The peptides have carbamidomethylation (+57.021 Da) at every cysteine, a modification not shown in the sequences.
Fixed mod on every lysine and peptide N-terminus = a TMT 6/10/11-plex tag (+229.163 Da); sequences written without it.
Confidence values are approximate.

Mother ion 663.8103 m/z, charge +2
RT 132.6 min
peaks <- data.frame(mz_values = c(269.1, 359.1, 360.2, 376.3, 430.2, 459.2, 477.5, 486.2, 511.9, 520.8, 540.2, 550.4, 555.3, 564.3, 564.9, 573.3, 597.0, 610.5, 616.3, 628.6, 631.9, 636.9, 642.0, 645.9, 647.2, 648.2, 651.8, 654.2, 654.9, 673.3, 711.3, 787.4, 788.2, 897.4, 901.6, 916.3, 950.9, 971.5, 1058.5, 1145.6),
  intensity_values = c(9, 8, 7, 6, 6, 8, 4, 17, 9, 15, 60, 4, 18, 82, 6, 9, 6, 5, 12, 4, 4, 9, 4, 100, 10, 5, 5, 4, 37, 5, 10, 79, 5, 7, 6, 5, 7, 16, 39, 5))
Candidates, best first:
  EAWGNPSSSY (prob. 99%)
PTMs: only the fixed ones
Molecular formula: C56[13C]4H84N13[15N]O20
Monoisotopic mass: 1325.6091 Da
Precursor mass error: -2.3 ppm
Intensity explained: 46%
Cleavages seen: 8 of 9
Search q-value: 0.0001
Source protein: Selenocysteine lyase (Scly, Q68FT9)
Residues: 44-53
Organism: Rattus norvegicus
Termini: one end was not made by the enzyme
Annotated peaks:
- 269.1: y2
- 359.1: b1
- 430.2: b2
- 540.2: y5
- 616.3: b3
- 654.2: y6
- 654.9: precursor-H2O++
- 673.3: b4
- 711.3: y7
- 787.4: b5
- 788.2: b5 13C
- 897.4: y8
- 971.5: b7
- 1058.5: b8
- 1145.6: b9

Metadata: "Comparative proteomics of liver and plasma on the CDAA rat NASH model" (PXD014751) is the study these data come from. Source organism: Rattus norvegicus. Experimental condition: strain: Han Wistar (RjHan:WI); time: 12 weeks on diet; diet: CDAA and CSAA animals mixed in one TMT plex. Cleavage enzyme: trypsin. Instrument: Orbitrap Fusion Lumos; fragmentation: CID. Fragment m/z values are accurate only to about 0.5.